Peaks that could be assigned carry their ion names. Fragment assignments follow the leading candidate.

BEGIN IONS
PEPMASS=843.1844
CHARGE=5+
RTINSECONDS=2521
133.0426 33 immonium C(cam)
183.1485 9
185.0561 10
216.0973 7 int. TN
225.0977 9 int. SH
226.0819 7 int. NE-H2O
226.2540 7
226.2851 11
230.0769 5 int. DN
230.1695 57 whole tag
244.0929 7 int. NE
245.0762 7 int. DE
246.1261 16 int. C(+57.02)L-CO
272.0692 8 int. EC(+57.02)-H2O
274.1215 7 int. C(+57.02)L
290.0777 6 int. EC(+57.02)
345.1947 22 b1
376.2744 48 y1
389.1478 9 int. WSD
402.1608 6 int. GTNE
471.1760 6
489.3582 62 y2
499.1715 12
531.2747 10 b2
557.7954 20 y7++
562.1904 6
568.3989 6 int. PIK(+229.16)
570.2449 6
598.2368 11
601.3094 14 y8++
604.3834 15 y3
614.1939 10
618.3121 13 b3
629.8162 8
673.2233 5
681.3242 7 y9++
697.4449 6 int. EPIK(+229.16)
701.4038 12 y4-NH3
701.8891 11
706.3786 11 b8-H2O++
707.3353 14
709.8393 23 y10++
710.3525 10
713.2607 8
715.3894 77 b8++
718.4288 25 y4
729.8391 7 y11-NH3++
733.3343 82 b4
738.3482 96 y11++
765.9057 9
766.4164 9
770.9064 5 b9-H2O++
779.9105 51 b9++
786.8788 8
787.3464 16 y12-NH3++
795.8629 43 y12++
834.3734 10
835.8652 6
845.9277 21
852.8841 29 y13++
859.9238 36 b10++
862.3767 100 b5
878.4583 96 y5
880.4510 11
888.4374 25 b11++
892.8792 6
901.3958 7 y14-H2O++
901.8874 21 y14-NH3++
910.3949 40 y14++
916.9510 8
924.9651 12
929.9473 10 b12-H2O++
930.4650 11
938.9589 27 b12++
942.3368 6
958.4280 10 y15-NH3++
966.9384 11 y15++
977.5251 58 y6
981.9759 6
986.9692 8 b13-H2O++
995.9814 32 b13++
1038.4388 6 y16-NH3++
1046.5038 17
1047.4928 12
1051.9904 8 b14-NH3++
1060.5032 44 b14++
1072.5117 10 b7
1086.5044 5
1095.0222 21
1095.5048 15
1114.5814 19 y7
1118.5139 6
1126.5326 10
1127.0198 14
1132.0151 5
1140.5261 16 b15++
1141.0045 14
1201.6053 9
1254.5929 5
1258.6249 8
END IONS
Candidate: (+229.16)-DWSDEPIK(+229.16)EC(+57.02)GTNEC(+57.02)LDNN(+0.98)GGC(+57.02)SHVC(+57.02)NDLK(+229.16) [95%]
PTMs: a TMT 6/10/11-plex tag on the N-terminus, a TMT 6/10/11-plex tag on K8, carbamidomethylation on C10, carbamidomethylation on C15, deamidation on N19, carbamidomethylation on C22, carbamidomethylation on C26 and a TMT 6/10/11-plex tag on K30
Elemental formula: C164[13C]12H274N45[15N]3O63S4
Theoretical neutral mass: 4210.8909 Da
Precursor error: -1.2 ppm
Explained intensity: 78%
Backbone bonds with an ion: 28 of 29
Protein: Low-density lipoprotein receptor (LDLR, P01130)
Position in protein: 304-333
Protein's organism: Homo sapiens
Measured neutral mass: 4210.886 Da
Stretches of unproven order: P6-I7

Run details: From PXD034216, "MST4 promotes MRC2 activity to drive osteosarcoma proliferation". Sampled organism(s): Homo sapiens. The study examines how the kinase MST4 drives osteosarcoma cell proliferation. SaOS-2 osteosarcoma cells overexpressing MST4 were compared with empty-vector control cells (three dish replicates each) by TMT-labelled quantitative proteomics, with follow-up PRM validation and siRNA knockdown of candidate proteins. Conditions of this sample: strain: SaOS-2; material: osteosarcoma cells; tmt mix: MST4 overexpression and empty vector control, three replicates each. Digestion of the proteins employed trypsin. Fragment spectra were generated by HCD and measured on Orbitrap Fusion.